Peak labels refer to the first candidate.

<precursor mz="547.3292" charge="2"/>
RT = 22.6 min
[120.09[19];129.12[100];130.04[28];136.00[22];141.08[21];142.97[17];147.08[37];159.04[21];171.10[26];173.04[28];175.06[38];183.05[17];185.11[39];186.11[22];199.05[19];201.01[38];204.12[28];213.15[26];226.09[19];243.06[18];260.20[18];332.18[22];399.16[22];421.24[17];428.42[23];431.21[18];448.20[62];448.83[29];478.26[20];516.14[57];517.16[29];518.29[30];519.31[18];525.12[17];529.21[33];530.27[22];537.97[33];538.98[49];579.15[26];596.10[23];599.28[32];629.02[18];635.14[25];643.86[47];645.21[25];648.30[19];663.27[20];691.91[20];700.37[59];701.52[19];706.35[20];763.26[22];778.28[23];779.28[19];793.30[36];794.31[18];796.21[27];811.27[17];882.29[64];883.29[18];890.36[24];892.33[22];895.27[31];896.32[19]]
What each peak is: no assignments
Peptide matches: unassigned

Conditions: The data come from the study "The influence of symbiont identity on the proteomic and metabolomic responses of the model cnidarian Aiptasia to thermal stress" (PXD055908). The biological material was derived from Exaiptasia diaphana. The sample: material: host tissue fraction (symbionts removed). The protease used was trypsin. Tandem mass spectra were obtained on Orbitrap Fusion Lumos by means of HCD fragmentation. Fragment masses are of low resolution, good to about 0.5 m/z.